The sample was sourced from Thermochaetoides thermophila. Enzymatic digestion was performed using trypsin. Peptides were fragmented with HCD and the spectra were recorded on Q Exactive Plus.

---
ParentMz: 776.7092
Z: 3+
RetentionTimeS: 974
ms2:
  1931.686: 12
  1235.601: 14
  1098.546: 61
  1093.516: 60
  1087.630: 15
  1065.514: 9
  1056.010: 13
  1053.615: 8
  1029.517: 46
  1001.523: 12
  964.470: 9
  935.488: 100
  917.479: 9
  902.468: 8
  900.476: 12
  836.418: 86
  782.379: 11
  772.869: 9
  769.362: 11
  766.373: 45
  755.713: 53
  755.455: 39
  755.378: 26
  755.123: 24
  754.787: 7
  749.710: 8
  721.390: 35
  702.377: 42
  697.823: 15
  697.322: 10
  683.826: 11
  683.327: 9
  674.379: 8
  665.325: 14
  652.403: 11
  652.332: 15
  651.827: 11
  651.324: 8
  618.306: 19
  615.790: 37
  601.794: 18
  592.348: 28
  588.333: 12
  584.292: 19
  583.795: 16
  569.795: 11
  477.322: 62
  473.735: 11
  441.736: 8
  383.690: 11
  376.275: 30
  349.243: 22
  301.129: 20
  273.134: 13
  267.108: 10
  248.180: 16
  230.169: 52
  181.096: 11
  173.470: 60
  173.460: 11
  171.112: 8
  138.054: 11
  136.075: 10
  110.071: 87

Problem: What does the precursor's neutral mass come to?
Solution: Subtract 1.00728 from the m/z and multiply the result by 3: 2327.106 Da.

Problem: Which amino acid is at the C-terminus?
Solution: It is lysine (K).

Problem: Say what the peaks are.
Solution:
y1 +K[+229.1629]	376.28
y2 +T	477.32
y3 +D	592.35
y4 +E	721.39
y5 +D	836.42
y6 +V	935.49
y7 +Y	1098.55
y8 +H	1235.60
y8 2+	618.31
b3 +[+229.1629]-FM[+15.9949]Q	652.33
b4 +N	766.37
b6 +PT	964.47
b7 +E	1093.52
b8 2+ +H	615.79
b9 2+ +Y	697.32
y6-H2O	917.48
y11-H2O 2+	772.87
b3-CH4SO	588.33
b4-CH4SO	702.38
b6-CH4SO	900.48
b7-CH4SO	1029.52
a1	349.24
a7	1065.51
precursor-CH4SO 3+	755.38
int. EH	267.11
int. HY-CO	273.13
int. HY	301.13
imm. H	110.07
imm. Y	136.08
intact tag	230.17
b9 2+ iso1	697.82
precursor-CH4SO 3+ iso1	755.71

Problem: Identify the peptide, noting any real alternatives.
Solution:
#1 [+229.1629]-FM[+15.9949]QNPTEHYVDEDTK[+229.1629], probability 99%

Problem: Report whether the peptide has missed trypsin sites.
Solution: Count: 0.

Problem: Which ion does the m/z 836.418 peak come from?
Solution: That peak, m/z 836.418, is y5: the last 5 residues (DEDTK), charge 1+.

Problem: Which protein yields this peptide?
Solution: ATP-dependent RNA helicase SUB2 (CTHT_0012740, G0S189, Chaetomium thermophilum), residues 249 to 263.